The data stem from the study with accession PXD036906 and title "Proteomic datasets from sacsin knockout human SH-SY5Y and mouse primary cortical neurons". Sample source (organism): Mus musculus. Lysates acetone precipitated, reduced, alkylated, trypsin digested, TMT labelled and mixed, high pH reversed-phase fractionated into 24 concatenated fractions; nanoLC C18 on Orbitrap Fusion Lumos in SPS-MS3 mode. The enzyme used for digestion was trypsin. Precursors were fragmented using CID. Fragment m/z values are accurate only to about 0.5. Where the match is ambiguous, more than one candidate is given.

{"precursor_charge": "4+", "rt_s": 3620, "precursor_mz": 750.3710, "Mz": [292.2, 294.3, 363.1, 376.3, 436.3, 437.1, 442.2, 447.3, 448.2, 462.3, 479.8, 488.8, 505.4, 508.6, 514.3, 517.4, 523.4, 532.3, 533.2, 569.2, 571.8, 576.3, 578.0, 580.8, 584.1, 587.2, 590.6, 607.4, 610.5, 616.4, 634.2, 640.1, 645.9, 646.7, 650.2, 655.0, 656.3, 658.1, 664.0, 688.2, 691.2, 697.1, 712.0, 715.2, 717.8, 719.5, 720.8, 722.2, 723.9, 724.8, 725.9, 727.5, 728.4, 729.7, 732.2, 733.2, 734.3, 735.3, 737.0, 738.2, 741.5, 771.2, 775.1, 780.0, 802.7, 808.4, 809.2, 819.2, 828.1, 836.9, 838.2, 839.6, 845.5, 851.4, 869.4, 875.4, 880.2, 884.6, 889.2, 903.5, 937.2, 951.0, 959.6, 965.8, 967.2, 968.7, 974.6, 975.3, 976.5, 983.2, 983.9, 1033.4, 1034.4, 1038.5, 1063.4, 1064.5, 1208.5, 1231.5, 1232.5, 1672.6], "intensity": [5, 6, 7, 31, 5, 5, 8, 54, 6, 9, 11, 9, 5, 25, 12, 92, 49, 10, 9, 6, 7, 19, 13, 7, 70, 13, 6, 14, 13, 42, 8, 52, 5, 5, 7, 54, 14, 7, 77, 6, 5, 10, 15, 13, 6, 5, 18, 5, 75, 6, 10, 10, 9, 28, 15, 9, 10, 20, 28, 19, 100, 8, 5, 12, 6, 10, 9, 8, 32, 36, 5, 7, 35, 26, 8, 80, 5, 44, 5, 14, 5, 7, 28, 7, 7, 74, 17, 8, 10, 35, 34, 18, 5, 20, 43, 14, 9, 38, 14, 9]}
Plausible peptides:
  (+229.16)-QENSSNSSPAPETNPPVPSDGTEAK(+229.16) (0.99)
Error: -0.7 ppm; Explained intensity: 41%; Cleavages seen: 13 of 24; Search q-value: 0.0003; Protein match: B-cell CLL/lymphoma 7 protein family member A (Bcl7a, Q9CXE2); Position in protein: 107-131; Precursor neutral mass: 2997.455 Da
What each peak is:
  376.3 y1
  447.3 y2
  448.2 y2 iso1
  488.8 b7(2+)
  517.4 y8(2+)
  532.3 b8(2+)
  576.3 y3
  616.4 b10(2+)
  664.0 y11(2+)
  688.2 b4
  712.0 y12-H2O(2+)
  729.7 b12(2+)
  734.3 y5
  775.1 b5
  780.0 b13(2+)
  828.1 b14-H2O(2+)
  836.9 b14(2+)
  884.6 y15(2+)
  968.7 y17(2+)
  974.6 b17-H2O(2+)
  976.5 b7
  983.2 b17(2+)
  1033.4 y8
  1034.4 y8 iso1
  1063.4 b8
  1064.5 b8 iso1
  1231.5 b10
  1232.5 b10 iso1
  1672.6 b14